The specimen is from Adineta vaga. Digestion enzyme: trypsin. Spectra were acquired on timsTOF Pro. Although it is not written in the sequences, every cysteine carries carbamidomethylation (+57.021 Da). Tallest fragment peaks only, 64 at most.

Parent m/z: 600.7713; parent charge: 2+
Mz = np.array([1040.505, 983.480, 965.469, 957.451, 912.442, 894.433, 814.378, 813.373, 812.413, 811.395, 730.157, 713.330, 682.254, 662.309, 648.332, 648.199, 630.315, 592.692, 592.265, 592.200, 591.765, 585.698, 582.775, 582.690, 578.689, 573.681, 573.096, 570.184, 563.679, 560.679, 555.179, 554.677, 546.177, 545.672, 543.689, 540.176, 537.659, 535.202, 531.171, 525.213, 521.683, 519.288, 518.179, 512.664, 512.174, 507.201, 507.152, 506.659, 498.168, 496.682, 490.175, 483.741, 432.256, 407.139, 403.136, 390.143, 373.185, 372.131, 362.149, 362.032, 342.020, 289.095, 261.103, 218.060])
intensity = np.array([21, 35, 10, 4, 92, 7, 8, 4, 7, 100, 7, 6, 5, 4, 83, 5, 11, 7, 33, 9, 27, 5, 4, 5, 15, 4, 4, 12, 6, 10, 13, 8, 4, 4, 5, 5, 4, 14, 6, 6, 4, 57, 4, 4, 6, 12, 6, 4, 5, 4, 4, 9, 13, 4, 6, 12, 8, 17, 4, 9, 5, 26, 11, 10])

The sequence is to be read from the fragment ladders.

The 2+ precursor ion, m/z 600.7713, has neutral mass 1199.528 Da.

y ions, from the C-terminus, starting at water plus a proton (19.018):
y 432.256: +413.238 = a stretch of undetermined residues
y 519.288: +87.032 = S
y 648.332: +129.044 = E
y 811.395: +163.063 = Y
y 912.442: +101.047 = T
y 983.480: +71.038 = A
y 1040.505: +57.025 = G
Between the last y ion and the whole peptide (MH+): 160.03 = C(+57.02)

For the b series, read from the N-terminus and start from a proton (1.007):
b2 218.060: +217.053 = a gap that could be C(+57.02) + G
b3 289.095: +71.035 = A
b4 390.143: +101.048 = T
b6 682.254: +292.111 = a gap that could be E + Y

Reading, N- to C-terminus: CGATYES[gap 413.238] (unresolved stretches are given as masses).

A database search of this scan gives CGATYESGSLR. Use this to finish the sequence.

The gap of 413.238 is GSLR, calculated 413.239.
The peptide's calculated mass is 1199.524 Da.

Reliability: confident
Identified fragments: y4+ = 432.256, y5+ = 519.288, y6+ = 648.332, y7+ = 811.395, y8+ = 912.442, y9+ = 983.480, y10+ = 1040.505, b2+ = 218.060, b3+ = 289.095, b4+ = 390.143, b6+ = 682.254, y6-H2O+ = 630.315, y8-H2O+ = 894.433, y9-H2O+ = 965.469, b4-H2O+ = 372.131, b5-H2O+ = 535.202, a3+ = 261.103, a4+ = 362.149, precursor-H2O++ = 591.765, precursor-H2O++ M+1 = 592.265